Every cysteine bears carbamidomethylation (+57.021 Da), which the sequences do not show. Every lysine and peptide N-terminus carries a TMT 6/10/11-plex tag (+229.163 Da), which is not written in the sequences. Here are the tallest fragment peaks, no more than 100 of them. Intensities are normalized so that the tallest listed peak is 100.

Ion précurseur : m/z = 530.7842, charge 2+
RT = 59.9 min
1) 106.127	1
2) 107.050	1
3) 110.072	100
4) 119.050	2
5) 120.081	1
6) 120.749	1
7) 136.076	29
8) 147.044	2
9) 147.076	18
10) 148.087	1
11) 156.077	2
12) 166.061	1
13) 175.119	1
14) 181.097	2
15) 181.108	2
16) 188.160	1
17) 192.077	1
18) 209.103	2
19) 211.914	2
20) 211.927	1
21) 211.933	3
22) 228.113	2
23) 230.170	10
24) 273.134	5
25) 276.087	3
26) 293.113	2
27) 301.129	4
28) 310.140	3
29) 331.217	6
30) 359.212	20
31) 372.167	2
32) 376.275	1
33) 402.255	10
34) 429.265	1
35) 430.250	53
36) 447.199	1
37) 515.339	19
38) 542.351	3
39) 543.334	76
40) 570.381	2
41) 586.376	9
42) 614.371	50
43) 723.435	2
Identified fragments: y1 +Q (147.076), y2 +Y (310.140), y3 +H (447.199), b1 +E (359.212), b2 +A (430.250), b3 +L (543.334), b4 +A (614.371), y2-NH3 (293.113), a1 (331.217), a2 (402.255), a3 (515.339), a4 (586.376), internal AH-CO (181.108), internal AH (209.103), internal HY-CO (273.134), internal HY (301.129), internal AHY (372.167), imm(H) (110.072), imm(Y) (136.076), cleaved tag (230.170)
Best candidate: EALAHYQ - 99%
Intensity explained: 92% | Cleavages seen: 6 of 6 | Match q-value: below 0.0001 | From protein: GH03305p (Phgdh, Q9VKI8) | Residues: 326-332 | Species: Drosophila melanogaster | Observed mass: 1059.554 Da | Stretches of unproven order: none

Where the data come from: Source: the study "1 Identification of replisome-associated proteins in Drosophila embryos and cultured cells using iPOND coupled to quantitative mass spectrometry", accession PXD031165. organism=Drosophila melanogaster. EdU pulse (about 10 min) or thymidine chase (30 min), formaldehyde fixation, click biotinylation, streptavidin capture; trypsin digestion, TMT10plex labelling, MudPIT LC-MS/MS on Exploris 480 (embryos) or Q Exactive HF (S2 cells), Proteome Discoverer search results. Experimental condition: material: whole embryos; time: 3-5 h after egg laying (post-MZT); extract: iPOND streptavidin pull-down of EdU-labelled nascent chromatin; multiplexed conditions: EdU pulse and thymidine chase replicates. The protein sample was treated with trypsin for digestion. The spectra were recorded with HCD fragmentation.